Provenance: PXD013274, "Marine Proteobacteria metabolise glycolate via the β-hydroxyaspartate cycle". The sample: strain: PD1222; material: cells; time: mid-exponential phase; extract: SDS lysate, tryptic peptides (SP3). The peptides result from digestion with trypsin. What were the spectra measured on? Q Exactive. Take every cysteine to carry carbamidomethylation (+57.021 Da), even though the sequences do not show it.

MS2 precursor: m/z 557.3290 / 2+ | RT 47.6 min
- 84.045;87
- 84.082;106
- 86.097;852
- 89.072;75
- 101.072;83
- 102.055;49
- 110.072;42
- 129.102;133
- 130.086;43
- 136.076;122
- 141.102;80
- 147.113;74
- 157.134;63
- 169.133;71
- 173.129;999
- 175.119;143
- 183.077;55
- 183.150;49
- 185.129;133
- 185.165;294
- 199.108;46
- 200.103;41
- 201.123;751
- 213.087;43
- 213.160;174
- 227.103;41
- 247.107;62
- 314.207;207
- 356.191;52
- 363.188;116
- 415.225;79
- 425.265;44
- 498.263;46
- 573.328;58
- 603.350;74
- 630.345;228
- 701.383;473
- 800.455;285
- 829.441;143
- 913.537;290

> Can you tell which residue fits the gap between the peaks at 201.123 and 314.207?
It works out to 113.084, which fits leucine or isoleucine (L/I) (residue mass 113.084).

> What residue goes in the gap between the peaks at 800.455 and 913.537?
Taking the difference yields 113.082, in agreement with leucine or isoleucine (L/I), residue mass 113.084.

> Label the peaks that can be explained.
84.082 K-17 immonium; 86.097 L/I immonium; 129.102 y1-18; 130.086 y1-17; 147.113 y1; 173.129 a2; 185.165 int. VI-28; 201.123 b2; 213.160 int. VI; 314.207 b3; 363.188 y3; 573.328 y5; 630.345 y6; 701.383 y7; 800.455 y8; 913.537 y9

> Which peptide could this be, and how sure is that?
* TVIVAGPITDK (99%)